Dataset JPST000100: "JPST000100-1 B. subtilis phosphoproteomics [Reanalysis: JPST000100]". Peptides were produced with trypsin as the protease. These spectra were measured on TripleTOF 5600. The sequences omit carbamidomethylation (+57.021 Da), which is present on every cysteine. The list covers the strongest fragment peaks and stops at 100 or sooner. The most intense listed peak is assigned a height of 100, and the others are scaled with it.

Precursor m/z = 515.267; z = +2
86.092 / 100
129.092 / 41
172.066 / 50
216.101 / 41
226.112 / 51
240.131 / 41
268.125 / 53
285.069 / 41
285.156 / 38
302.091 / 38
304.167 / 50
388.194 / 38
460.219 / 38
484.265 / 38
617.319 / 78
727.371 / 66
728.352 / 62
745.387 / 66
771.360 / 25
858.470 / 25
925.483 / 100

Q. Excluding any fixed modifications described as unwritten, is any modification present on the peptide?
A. No.

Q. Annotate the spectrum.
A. y6 (745.387) | y7 (858.470) | b3 (285.156) | y6-H2O (727.371) | y6-NH3 (728.352)

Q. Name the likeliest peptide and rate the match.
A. NGIQALEER (high)

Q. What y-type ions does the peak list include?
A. y6 and y7.